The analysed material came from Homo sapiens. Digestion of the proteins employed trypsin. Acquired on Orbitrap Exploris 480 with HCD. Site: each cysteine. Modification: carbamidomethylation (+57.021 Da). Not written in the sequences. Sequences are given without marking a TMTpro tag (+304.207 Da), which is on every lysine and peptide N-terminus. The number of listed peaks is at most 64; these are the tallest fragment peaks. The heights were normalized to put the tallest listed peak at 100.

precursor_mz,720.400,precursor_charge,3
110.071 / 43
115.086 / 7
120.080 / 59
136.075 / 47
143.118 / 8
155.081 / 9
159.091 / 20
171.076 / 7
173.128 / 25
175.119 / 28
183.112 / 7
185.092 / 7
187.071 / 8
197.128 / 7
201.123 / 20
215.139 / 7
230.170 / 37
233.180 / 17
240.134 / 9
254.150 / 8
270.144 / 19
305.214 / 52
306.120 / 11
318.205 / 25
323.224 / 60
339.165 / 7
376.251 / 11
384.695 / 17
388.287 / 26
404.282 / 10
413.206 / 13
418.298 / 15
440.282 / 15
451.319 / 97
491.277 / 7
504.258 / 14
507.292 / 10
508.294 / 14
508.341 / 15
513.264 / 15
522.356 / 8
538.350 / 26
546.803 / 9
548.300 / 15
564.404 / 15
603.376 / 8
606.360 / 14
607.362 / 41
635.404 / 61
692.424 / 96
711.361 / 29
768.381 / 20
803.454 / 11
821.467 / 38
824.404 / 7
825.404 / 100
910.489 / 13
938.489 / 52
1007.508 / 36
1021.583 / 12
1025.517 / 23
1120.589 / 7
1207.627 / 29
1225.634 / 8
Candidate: DAGYGGLSLSIEGPSK (very strong)
PTMs: only the fixed ones; Formula: C83[13C]14H157N19[15N]4O31; Monoisotopic mass: 2158.1767 Da; Intensity explained: 58%; Backbone bonds with an ion: 14 of 15; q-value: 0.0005; Protein match: Filamin-A (FLNA, P21333); Protein positions: 2074-2089; Measured neutral mass: 2158.178 Da; Order not shown by the fragments: D1-A2
Fragment matches:
| m/z | ion |
|---|---|
| 136.075 | Y immonium |
| 155.081 | int GP |
| 173.128 | int LS-CO |
| 183.112 | int LS-H2O |
| 185.092 | int PS |
| 187.071 | int EG |
| 201.123 | int LS |
| 305.214 | intact tag |
| 318.205 | y3++ |
| 451.319 | y1+ |
| 491.277 | b2+ |
| 538.350 | y2+ |
| 548.300 | b3+ |
| 635.404 | y3+ |
| 692.424 | y4+ |
| 711.361 | b4+ |
| 768.381 | b5+ |
| 803.454 | y5-H2O+ |
| 821.467 | y5+ |
| 825.404 | b6+ |
| 910.489 | a7+ |
| 938.489 | b7+ |
| 1007.508 | b8-H2O+ |
| 1021.583 | y7+ |
| 1025.517 | b8+ |
| 1120.589 | b9-H2O+ |
| 1207.627 | b10-H2O+ |
| 1225.634 | b10+ |